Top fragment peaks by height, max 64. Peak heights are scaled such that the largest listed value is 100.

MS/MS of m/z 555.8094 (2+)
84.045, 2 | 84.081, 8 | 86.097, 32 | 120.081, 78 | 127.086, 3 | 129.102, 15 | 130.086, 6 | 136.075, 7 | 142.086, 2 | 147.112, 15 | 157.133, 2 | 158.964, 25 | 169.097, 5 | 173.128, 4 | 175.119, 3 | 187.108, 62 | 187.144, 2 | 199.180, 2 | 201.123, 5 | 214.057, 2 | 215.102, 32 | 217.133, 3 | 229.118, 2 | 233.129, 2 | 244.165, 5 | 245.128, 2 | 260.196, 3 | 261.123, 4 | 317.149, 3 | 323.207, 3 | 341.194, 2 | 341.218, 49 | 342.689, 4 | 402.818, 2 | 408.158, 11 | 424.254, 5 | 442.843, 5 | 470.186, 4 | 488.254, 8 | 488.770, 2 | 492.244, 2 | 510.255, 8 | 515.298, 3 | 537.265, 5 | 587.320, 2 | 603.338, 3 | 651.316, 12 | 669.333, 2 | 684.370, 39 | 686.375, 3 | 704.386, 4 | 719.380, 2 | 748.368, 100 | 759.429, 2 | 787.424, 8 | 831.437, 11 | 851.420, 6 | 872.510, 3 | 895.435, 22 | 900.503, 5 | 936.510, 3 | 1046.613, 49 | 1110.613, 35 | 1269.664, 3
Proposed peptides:
* RLWFTM[Oxidation]LK	0.95
PTMs: oxidation on M6
Formula: C53H83N13O11S
Share of listed intensity explained: 29%
Protein: ABC-type dipeptide/oligopeptide/nickel transport system, permease component (NCAV_1567, A0A2K5ASW4)
Location: 90-97
Protein's organism: Candidatus Nitrosocaldus
Order not shown by the fragments: R1-F4
Fragment annotation: K-17 immonium 84.081; L/I immonium 86.097; F immonium 120.081; y1-18 129.102; y1-17 130.086; y1 147.112; y2 260.196; b4 603.338; b5-18 686.375; b5 704.386; b6-64 787.424; b6 851.420; b7-64 900.503; parent 1110.613

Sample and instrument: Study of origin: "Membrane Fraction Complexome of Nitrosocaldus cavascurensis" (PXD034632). Taxon: Candidatus Nitrosocaldus cavascurensis. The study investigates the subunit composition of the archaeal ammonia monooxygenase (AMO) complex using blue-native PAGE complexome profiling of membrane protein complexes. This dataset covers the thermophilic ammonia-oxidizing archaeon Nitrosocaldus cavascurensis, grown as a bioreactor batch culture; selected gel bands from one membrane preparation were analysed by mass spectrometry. Recorded for this sample: material: cell membrane fraction; medium: freshwater medium with 1 mM ammonium chloride and 1 mM pyruvate; setting: bioreactor batch culture at 68 °C, pH 7.0; extract: n-dodecyl-beta-D-maltoside solubilized membrane proteins, blue-native PAGE gel bands. The digestion used trypsin. Recorded on Q Exactive HF. Fragment m/z values are singly charged equivalents where a charge could be assigned, and as recorded otherwise.